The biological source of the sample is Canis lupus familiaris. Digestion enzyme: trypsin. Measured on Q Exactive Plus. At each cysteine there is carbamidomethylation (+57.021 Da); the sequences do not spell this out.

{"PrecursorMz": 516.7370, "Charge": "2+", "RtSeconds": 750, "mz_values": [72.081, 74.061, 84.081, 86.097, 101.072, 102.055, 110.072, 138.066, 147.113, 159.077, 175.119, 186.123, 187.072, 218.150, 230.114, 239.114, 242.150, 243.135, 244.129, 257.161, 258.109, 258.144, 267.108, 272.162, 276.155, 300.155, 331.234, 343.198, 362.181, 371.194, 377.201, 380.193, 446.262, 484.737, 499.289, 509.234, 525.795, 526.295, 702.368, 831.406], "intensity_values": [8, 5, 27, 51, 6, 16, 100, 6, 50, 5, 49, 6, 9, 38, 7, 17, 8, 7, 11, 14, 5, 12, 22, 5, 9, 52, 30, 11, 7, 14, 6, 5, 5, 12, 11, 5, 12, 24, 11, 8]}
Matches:
1. HEIEM[Oxidation]TEK [confident, 99%]
Elemental formula: C42H69N11O17S
Mass error: +0.1 ppm
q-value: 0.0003
Neutral mass: 1031.459 Da
Order not shown by the fragments: H1-E2
Ions assigned: 110.072: immonium H; 86.097: immonium L/I; 147.113: y1; 84.081: immonium K-NH3; 267.108: b2; 239.114: a2; 102.055: immonium E; 258.144: y2-H2O; 484.737: prec-CH4SO++; 702.368: y6-CH4SO; 276.155: y2; 831.406: y7-CH4SO; 362.181: b3-H2O; 243.135: internal EI; 377.201: y3; 74.061: immonium T; 380.193: b3; 509.234: b4